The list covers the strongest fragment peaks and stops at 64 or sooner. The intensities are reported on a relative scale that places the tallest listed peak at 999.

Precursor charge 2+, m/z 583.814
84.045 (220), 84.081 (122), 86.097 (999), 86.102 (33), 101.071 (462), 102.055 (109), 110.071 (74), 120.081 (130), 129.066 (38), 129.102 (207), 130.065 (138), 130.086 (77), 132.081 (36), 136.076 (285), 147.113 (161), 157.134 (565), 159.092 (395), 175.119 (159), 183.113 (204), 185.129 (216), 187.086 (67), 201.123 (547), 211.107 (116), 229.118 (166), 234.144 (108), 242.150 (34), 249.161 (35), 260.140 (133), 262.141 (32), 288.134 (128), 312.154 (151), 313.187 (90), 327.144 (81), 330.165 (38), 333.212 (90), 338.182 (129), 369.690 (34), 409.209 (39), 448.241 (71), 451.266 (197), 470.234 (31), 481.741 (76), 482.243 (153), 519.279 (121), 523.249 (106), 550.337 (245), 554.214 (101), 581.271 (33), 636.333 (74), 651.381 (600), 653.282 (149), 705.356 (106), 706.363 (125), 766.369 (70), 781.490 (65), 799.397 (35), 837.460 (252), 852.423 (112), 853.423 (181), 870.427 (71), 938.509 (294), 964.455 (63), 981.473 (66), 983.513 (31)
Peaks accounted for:
84.045  immonium E-H2O
86.097  immonium L/I
102.055  a1
136.076  immonium Y
159.092  immonium W
175.119  y1
201.123  a2
211.107  b2-H2O
229.118  b2
260.140  int(TW-CO)
288.134  int(TW)
312.154  b3-H2O
330.165  b3
338.182  y2
451.266  y3
550.337  y4
651.381  y5
837.460  y6
938.509  y7
Sequences that fit: {"EVTWTVLYR": "very strong"}
Modified residues: none | Monoisotopic mass: 1165.6132 Da | Explained intensity: 51% | Order not fixed by the main ion series: E1-V2

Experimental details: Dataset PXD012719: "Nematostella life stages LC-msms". The sample was sourced from Nematostella vectensis. The study compares proteomes, especially toxin abundances, across life stages of the sea anemone Nematostella vectensis. Unfertilized eggs (4 replicates) were re-run separately from other stages to avoid carry-over of abundant adult toxins, and one adult female sample was re-run for comparability with the earlier dataset. The proteins underwent trypsin digestion. How were the spectra acquired? On Q Exactive, using HCD.